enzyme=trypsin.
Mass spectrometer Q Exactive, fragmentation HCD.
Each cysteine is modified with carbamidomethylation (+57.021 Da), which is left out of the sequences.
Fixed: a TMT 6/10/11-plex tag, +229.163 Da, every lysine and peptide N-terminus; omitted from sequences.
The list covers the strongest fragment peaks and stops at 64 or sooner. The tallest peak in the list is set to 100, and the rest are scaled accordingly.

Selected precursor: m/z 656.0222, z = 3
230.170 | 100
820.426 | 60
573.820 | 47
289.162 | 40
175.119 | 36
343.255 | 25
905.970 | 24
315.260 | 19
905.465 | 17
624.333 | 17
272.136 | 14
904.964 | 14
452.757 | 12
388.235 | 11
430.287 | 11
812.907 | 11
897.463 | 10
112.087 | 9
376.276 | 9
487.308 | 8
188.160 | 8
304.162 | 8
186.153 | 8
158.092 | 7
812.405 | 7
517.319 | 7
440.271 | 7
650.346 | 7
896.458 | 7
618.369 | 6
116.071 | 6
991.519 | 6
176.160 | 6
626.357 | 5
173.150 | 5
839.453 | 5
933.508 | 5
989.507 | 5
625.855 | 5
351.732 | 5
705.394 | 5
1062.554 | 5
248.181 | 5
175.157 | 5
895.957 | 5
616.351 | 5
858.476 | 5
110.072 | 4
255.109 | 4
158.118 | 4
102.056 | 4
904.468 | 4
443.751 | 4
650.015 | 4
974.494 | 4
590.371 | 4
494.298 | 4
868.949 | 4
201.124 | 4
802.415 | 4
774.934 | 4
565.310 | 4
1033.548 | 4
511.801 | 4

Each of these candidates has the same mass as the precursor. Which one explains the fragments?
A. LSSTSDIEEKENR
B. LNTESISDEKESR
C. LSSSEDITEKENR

Pick A, LSSTSDIEEKENR.

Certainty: 99%
Labelled peaks:
102.056 → immonium E
112.087 → immonium R-NH3
158.092 → y1-NH3
175.119 → y1
230.170 → whole tag
272.136 → y2-NH3
289.162 → y2
315.260 → a1
343.255 → b1
388.235 → y4²⁺
430.287 → b2
443.751 → y5-H2O²⁺
452.757 → y5²⁺
487.308 → internal EK
517.319 → b3
565.310 → y7-NH3²⁺
573.820 → y7²⁺
590.371 → a4
616.351 → internal EEK
618.369 → b4
650.015 → precursor-H2O³⁺
650.346 → precursor-NH3³⁺
705.394 → b5
774.934 → b10²⁺
802.415 → b6-H2O
812.405 → y12²⁺
812.907 → y12²⁺ M+1
820.426 → b6
839.453 → b11²⁺
933.508 → b7
1033.548 → y6
1062.554 → b8